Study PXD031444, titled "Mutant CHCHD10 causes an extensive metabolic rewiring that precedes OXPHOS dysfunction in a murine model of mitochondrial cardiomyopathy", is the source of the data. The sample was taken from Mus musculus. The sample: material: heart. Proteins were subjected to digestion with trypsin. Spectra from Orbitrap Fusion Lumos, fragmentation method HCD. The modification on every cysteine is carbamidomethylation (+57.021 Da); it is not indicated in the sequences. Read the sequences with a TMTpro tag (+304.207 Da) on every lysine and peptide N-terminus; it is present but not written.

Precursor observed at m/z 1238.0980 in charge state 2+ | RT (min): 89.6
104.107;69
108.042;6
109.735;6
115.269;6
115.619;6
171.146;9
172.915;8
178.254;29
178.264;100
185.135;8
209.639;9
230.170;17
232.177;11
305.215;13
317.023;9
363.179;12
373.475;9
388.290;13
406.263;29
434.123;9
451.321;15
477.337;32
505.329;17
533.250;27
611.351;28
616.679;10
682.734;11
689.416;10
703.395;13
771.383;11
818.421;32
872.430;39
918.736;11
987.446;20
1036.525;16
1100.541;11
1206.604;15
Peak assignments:
ion	m/z
y1	451.321
y2	611.351
y3	771.383
y4	872.430
b1	406.263
b2	505.329
b4-CH4SO	703.395
b5-CH4SO	818.421
b7-CH4SO	1036.525
a2	477.337
tag ion	305.215
Match: TVM(ox)DDFAQFLDTCCK [high]
Modifications: oxidation on M3; Elemental formula: C94[13C]14H169N21[15N]4O34S3; Matched intensity: 35%; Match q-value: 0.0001; Taxon: Mus musculus; Neutral mass: 2474.181 Da